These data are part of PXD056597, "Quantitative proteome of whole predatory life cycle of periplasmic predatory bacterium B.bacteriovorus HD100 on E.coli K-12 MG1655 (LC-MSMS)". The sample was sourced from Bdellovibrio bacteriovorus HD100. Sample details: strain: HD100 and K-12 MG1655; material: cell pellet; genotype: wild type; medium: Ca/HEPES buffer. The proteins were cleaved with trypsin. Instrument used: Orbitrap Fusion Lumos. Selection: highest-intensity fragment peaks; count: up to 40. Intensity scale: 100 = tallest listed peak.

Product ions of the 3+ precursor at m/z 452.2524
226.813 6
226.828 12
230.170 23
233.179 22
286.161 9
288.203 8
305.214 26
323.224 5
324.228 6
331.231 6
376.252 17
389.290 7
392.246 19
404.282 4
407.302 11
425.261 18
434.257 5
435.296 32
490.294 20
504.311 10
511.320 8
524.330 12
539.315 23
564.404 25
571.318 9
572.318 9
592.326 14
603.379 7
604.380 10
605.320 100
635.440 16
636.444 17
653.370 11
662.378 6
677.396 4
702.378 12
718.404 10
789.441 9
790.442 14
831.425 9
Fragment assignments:
288.203 → y2 +IR
425.261 → y3 +H
524.330 → y4 +V
653.370 → y5 +E
392.246 → b1 +(tmtpro)-S
539.315 → b2 +F
702.378 → b3 +Y
831.425 → b4 +E
511.320 → a2
305.214 → whole tag
Ranking:
1. (tmtpro)-SFYEVHIR	very strong
Modified residues: a TMTpro tag on the N-terminus; Monoisotopic mass: 1353.7366 Da; Precursor error: -0.9 ppm; Species: Bdellovibrio bacteriovorus